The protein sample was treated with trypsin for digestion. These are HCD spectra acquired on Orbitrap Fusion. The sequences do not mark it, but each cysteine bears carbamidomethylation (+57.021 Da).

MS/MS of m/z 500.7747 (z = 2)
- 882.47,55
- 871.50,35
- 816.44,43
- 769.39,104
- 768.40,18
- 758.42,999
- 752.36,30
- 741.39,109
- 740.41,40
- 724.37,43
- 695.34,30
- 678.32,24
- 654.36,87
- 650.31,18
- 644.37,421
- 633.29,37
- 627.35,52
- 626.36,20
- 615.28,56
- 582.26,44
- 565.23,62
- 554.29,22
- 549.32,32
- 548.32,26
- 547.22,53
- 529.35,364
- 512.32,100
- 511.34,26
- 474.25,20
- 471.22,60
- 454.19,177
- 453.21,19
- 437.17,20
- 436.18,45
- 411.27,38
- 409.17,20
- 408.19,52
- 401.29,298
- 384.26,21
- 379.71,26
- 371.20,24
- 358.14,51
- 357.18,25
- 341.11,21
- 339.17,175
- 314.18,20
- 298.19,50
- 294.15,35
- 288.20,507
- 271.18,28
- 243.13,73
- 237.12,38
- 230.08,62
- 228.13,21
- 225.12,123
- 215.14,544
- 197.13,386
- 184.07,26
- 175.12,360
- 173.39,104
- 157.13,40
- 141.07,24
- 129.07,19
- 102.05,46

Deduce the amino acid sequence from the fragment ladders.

The 2+ precursor ion, m/z 500.7747, has neutral mass 999.535 Da.

y series | from C-terminus | start H2O + H+ (19.018):
y1 175.12: +156.10 = R
y2 288.20: +113.08 = L/I
y3 401.29: +113.09 = L/I
y4 529.35: +128.06 = Q
y5 644.37: +115.02 = D
y6 758.42: +114.05 = N
y7 871.50: +113.08 = L/I
Going from the last y ion to the whole peptide (MH+): 129.04 = E

The b-ion series, read from the N-terminus, with a start of 1.007 (one proton):
b2 243.13: +242.12 = tentatively E + L/I, or K + N, order unknown
b3 357.18: +114.05 = N

The matching sequence is ELNDQILR, which has a calculated mass of 999.535 Da. The masses do not tell L from I, so that choice is not read from the ladders.

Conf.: confident, 99%
Fragment ions: 758.42 [y6], 215.14 [a2], 288.20 [y2], 644.37 [y5], 529.35 [y4], 175.12 [y1], 401.29 [y3], 454.19 [b4-18], 339.17 [b3-18], 225.12 [b2-18], 741.39 [y6-17], 512.32 [y4-17], 243.13 [b2], 230.08 [internal-ND], 471.22 [internal-LNDQ], 627.35 [y5-17], 358.14 [internal-NDQ], 102.05 [a1], 582.26 [b5-18], 740.41 [y6-18], 871.50 [y7], 695.34 [b6-18], 271.18 [y2-17], 511.34 [y4-18], 379.71 [y6^2], 357.18 [b3], 371.20 [y6-17^2], 384.26 [y3-17], 228.13 [internal-LN], 626.36 [y5-18], 314.18 [y5-17^2]